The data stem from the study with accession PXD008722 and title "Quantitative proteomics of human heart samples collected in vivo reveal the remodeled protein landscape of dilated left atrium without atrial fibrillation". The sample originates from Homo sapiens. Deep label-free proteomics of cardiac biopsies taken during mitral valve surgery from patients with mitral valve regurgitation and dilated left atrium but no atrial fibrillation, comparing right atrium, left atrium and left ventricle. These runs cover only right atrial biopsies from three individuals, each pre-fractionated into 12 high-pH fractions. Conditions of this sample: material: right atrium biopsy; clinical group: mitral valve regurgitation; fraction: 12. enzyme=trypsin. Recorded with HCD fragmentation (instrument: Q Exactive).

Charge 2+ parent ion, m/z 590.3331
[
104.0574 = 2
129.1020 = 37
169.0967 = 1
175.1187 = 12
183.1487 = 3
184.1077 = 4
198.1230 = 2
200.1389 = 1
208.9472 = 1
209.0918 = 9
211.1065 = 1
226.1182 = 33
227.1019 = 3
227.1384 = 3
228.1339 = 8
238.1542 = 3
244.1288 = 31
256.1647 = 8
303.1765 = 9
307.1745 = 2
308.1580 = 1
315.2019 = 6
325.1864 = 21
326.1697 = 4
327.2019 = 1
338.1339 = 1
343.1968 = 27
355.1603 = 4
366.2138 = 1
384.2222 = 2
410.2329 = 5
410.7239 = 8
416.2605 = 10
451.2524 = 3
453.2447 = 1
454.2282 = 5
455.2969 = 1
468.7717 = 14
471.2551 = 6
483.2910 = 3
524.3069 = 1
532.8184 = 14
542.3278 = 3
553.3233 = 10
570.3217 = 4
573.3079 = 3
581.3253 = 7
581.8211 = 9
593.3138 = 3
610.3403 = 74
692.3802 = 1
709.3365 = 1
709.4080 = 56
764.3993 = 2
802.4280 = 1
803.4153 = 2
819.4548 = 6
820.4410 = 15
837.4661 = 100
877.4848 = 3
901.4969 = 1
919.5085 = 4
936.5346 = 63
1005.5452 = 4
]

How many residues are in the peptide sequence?
It has 10 residues.

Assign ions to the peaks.
  175.1187 y1 +R
  303.1765 y2 +Q
  416.2605 y3 +L
  553.3233 y4 +H
  610.3403 y5 +G
  709.4080 y6 +V
  837.4661 y7 +Q
  936.5346 y8 +V
  468.7717 y8^2+
  532.8184 y9^2+ +K
  244.1288 b2 +DK
  343.1968 b3 +V
  471.2551 b4 +Q
  570.3217 b5 +V
  764.3993 b7 +GH
  877.4848 b8 +L
  1005.5452 b9 +Q
  593.3138 y5-NH3
  692.3802 y6-NH3
  820.4410 y7-NH3
  410.7239 y7-NH3^2+
  919.5085 y8-NH3
  524.3069 y9-NH3^2+
  226.1182 b2-H2O
  227.1019 b2-NH3
  325.1864 b3-H2O
  326.1697 b3-NH3
  453.2447 b4-H2O
  454.2282 b4-NH3
  315.2019 a3
  542.3278 a5
  581.3253 parent-H2O^2+
  581.8211 parent-NH3^2+
  200.1389 int(VQ-CO)
  228.1339 int(VQ)
  327.2019 int(VQV)
  384.2222 int(VQVG)
  455.2969 int(KVQV)

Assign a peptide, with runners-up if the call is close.
#1 DKVQVGHLQR (0.99)

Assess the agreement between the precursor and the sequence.
Against the calculated m/z of 590.3333, the error is -0.3 ppm.